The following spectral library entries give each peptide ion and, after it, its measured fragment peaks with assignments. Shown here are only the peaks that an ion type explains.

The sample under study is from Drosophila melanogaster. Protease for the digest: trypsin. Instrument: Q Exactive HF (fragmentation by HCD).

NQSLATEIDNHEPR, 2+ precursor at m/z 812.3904
175.1189 12 y1
215.1134 3 a2
225.0968 3 b2-H2O
226.0825 41 b2-NH3
243.1087 87 b2
272.1718 81 y2
312.1298 51 b3-H2O
313.1147 10 b3-NH3
330.1408 33 b3
401.2118 12 y3
425.2138 23 b4-H2O
443.2297 3 b4
496.2452 3 b5-H2O
514.2589 8 b5
538.2728 11 y4
555.7612 3 y9++
598.2896 3 b6-NH3
647.8164 3 y11++
652.3164 49 y5
691.3335 9 y12++
746.8533 3 y13-NH3++
767.3432 31 y6
803.3814 4 prec-H2O++
803.8773 13 prec-NH3++
880.4302 29 y7
991.4596 3 y8-H2O
992.4528 4 y8-NH3
1009.4691 35 y8
1093.4879 5 y9-NH3
1110.5168 79 y9
1163.5399 10 y10-H2O
1164.5309 10 y10-NH3
1181.5557 100 y10
1223.5758 4 b11
1294.6389 38 y11
1352.6012 8 b12
1363.6569 7 y12-H2O
1381.6761 50 y12
Estimated probability: 0.99

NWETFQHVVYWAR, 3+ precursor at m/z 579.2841
120.0812 54 imm. F
136.0756 14 imm. Y
159.0919 62 imm. W
175.1194 22 y1
209.1394 5 HV-CO internal
221.1285 11 TF-CO internal
237.1348 9 HV internal
246.1558 9 y2
249.1235 5 TF internal
273.1347 67 a2
276.1337 9 FQ internal
284.1022 15 b2-NH3
301.1284 12 b2
432.2358 16 y3
465.7529 21 y7++
521.2702 5 y8-NH3++
595.2999 63 y4
603.3159 11 y9++
653.8365 14 y10++
694.3676 100 y5
709.3522 11 y11-H2O++
709.8558 14 y11-NH3++
718.3682 5 y11++
718.8633 9 y11++ isotope
793.4361 70 y6
930.4935 63 y7
1058.5593 18 y8
Estimated probability: 0.99

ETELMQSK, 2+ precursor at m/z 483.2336
74.0609 4 imm. T
84.0451 22 imm. E-H2O
84.0815 8 imm. K-NH3
86.0972 100 imm. L/I
101.0715 5 imm. Q
102.0556 35 a1
104.0534 4 imm. M
129.1026 12 y1-H2O
130.0865 3 y1-NH3
147.1131 7 y1
203.1030 4 a2
213.0871 9 b2-H2O
231.0972 4 b2
234.1453 13 y2
342.1291 6 b3-H2O
344.1939 6 y3-H2O
345.1774 8 y3-NH3
362.2038 5 y3
455.2159 2 b4-H2O
493.2451 17 y4
606.3301 9 y5
717.3610 4 y6-H2O
735.3753 6 y6
Estimated probability: 0.99

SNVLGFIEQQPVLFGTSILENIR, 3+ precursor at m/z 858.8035
197.1286 15 PV internal
202.0821 61 b2
240.0977 17 EQ-H2O internal
257.1234 7 QQ internal
258.1072 20 EQ internal
273.1559 6 a3
301.1509 59 b3
310.2134 12 PVL internal
318.1831 6 LGF internal
402.2467 21 y3
414.2347 14 b4
471.2563 12 b5
531.2873 36 y4
601.3018 18 b6-NH3
618.3304 23 b6
644.3728 57 y5
714.3740 13 b7-NH3
731.4144 7 b7
757.4586 23 y6
844.4865 36 y7
945.5409 23 y8
984.5389 12 y9-H2O
1002.5593 100 y9
1099.5433 7 b10-NH3
1116.5724 20 b10
1131.6119 14 y10-H2O
1149.6282 69 y10
1244.6968 7 y11-H2O
1262.7153 45 y11
1440.8099 17 y13-H2O
1458.8296 49 y13
Estimated probability: 0.99

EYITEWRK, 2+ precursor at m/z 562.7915
84.0453 4 imm. E-H2O
84.0816 7 imm. K-NH3
86.0972 95 imm. L/I
102.0557 4 a1
129.1027 3 y1-H2O
130.0870 3 y1-NH3
136.0763 25 imm. Y
147.1131 4 y1
187.1442 3 IT-CO internal
197.1295 2 IT-H2O internal
215.1395 4 IT internal
265.1188 92 a2
275.1031 17 b2-H2O
293.1141 40 b2
303.2142 3 y2
343.1884 2 WR internal
344.1809 2 ITE internal
351.1916 3 y5-H2O++
360.1949 22 y5++
416.7365 13 y6++
489.2334 2 b4-H2O
489.2950 43 y3
498.2693 3 y7++
553.7850 16 prec-H2O++
573.2786 4 TEWR internal
618.3375 31 y4
701.3779 7 y5-H2O
719.3848 100 y5
815.4481 4 y6-NH3
832.4707 54 y6
Estimated probability: 0.99